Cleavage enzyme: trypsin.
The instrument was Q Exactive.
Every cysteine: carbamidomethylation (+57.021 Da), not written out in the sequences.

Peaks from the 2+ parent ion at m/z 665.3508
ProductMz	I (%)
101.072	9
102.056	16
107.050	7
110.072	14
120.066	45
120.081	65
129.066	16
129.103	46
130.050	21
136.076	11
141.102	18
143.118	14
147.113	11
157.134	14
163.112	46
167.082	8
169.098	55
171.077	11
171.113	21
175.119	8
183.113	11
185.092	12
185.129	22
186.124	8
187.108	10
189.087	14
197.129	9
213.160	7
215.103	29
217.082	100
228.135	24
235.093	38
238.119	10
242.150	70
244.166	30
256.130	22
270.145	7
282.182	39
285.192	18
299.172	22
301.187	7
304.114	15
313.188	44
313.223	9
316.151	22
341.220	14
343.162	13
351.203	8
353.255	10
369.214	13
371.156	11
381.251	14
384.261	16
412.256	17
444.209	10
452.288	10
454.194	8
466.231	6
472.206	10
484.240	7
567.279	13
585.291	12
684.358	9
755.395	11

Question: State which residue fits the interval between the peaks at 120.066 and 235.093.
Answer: A residue mass of 115.027, that of aspartate (D), matches the observed gap of 115.027.

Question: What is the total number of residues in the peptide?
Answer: A total of 14 residues.

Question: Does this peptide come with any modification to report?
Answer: No, none to report.

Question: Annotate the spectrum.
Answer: 120.066 -> y1 +T, 235.093 -> y2 +D, 217.082 -> b2 +TD, 304.114 -> b3 +S, 472.206 -> b5 +PA, 585.291 -> b6 +L, 684.358 -> b7 +V, 755.395 -> b8 +A, 102.056 -> y1-H2O, 316.151 -> y3-H2O, 444.209 -> y5-H2O, 454.194 -> b5-H2O, 567.279 -> b6-H2O, 189.087 -> a2, 228.135 -> int. GAV, 238.119 -> int. SPA-H2O, 242.150 -> int. ALG, 256.130 -> int. SPA, 282.182 -> int. PAL, 313.188 -> int. ALGA, 341.220 -> int. VALG, 343.162 -> int. GAVD, 369.214 -> int. SPAL, 371.156 -> int. DSPA, 381.251 -> int. PALV, 452.288 -> int. PALVA

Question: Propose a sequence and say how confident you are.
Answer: TDSPALVALGAVDT
Match probability: 99%
Runners-up: none

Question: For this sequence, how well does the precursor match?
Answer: The m/z calculates to 665.3485, so the error is +3.5 ppm.